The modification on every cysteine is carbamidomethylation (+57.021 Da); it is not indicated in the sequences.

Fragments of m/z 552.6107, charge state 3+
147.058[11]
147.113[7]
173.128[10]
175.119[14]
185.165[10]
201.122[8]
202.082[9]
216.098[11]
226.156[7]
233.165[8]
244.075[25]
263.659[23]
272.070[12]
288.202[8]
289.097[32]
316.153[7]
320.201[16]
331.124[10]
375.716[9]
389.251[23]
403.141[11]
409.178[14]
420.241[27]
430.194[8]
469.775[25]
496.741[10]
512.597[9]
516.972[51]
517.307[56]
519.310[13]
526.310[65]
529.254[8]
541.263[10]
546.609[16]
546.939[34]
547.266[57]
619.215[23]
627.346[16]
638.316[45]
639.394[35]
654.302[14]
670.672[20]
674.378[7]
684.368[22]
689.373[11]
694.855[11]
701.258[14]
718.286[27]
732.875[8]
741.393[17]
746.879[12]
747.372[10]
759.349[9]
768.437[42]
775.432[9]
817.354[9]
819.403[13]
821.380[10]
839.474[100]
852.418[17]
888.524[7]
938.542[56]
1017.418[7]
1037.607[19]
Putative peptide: [Carbamyl]-MNNSEVVAEIHTLR [low, 55%]
Precursor neutral mass: 1654.810 Da
Peaks accounted for: 147.06 a1, 175.12 y1, 202.08 internal NS, 263.66 y4^2+, 272.07 b2-NH3, 288.20 y2, 289.10 b2, 316.15 internal SEV, 320.20 y5^2+, 331.12 internal NSE, 375.72 y6-H2O^2+, 389.25 y3, 403.14 b3, 420.24 y7^2+, 430.19 internal NSEV, 469.78 y8^2+, 519.31 y9^2+, 526.31 y4, 546.61 prec-H2O^3+, 546.94 prec-NH3^3+, 619.22 b5, 627.35 y11^2+, 639.39 y5, 684.37 y12^2+, 701.26 b6-NH3, 718.29 b6, 732.88 y13-NH3^2+, 741.39 y13^2+, 768.44 y6, 817.35 b7, 839.47 y7, 938.54 y8, 1037.61 y9

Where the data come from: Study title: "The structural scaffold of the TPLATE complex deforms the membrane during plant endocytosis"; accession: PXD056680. Sample origin: Arabidopsis thaliana. Protease: trypsin.